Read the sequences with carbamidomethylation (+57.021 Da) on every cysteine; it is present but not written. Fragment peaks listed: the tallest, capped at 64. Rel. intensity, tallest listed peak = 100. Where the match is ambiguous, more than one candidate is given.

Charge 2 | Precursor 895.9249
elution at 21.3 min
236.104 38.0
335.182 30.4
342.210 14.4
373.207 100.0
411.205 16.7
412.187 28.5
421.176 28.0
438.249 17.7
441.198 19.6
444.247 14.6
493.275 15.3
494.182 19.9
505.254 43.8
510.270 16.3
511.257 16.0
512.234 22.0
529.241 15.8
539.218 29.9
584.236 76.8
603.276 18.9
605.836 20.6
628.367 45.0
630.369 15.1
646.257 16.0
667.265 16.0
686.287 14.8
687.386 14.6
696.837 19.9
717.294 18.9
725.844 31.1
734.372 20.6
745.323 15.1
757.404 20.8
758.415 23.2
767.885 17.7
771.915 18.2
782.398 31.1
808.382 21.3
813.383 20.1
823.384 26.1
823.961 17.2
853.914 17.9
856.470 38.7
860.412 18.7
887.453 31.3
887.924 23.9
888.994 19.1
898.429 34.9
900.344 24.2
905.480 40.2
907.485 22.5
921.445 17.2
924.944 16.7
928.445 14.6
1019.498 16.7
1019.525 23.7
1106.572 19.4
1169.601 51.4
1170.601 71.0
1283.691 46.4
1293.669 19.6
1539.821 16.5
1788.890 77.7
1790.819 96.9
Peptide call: SADFYTSYVEALAPEK
Reliability: 0.99
Modified residues: none
Chemical formula: C82H119N17O28
Calculated mass: 1789.8410 Da
Precursor error: -3.2 ppm
Backbone bonds with an ion: 9 of 15
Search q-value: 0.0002
Protein: Nitroreductase (Amuc_2137, B2UPR8)
Residues: 116-131
Protein's organism: Akkermansia muciniphila
Observed mass: 1789.835 Da
Specificity: one end was not made by the enzyme
Stretches of unproven order: S1-F4, A11-L12, P14-K16
Fragment ions:
236.104 38.0 (?)
335.182 30.4 (?)
342.210 14.4 (?)
373.207 100.0 (y3)
411.205 16.7 (?)
412.187 28.5 (internal FYT)
421.176 28.0 (b4)
438.249 17.7 (?)
441.198 19.6 (?)
444.247 14.6 (y4)
493.275 15.3 (?)
494.182 19.9 (?)
505.254 43.8 (?)
510.270 16.3 (y9++)
511.257 16.0 (?)
512.234 22.0 (?)
529.241 15.8 (?)
539.218 29.9 (?)
584.236 76.8 (b5)
603.276 18.9 (?)
605.836 20.6 (?)
628.367 45.0 (y6)
630.369 15.1 (?)
646.257 16.0 (?)
667.265 16.0 (b6-H2O)
686.287 14.8 (?)
687.386 14.6 (?)
696.837 19.9 (?)
717.294 18.9 (?)
725.844 31.1 (?)
734.372 20.6 (?)
745.323 15.1 (?)
757.404 20.8 (y7)
758.415 23.2 (?)
767.885 17.7 (?)
771.915 18.2 (?)
782.398 31.1 (?)
808.382 21.3 (y14-NH3++)
813.383 20.1 (?)
823.384 26.1 (?)
823.961 17.2 (?)
853.914 17.9 (?)
856.470 38.7 (y8)
860.412 18.7 (?)
887.453 31.3 (?)
887.924 23.9 (?)
888.994 19.1 (?)
898.429 34.9 (?)
900.344 24.2 (?)
905.480 40.2 (?)
907.485 22.5 (?)
921.445 17.2 (?)
924.944 16.7 (?)
928.445 14.6 (?)
1019.498 16.7 (?)
1019.525 23.7 (y9)
1106.572 19.4 (y10)
1169.601 51.4 (?)
1170.601 71.0 (?)
1283.691 46.4 (?)
1293.669 19.6 (?)
1539.821 16.5 (?)
1788.890 77.7 (?)
1790.819 96.9 (?)

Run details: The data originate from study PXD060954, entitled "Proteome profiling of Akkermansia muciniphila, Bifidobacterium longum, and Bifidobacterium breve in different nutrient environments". Taxonomy: Akkermansia muciniphila ATCC BAA-835. The sample: strain: ATCC BAA-835; treatment: monoculture; medium: BHI base medium; material: cell pellet; time: 24 h. Proteolysis was carried out with trypsin. Instrument for these spectra: timsTOF Pro.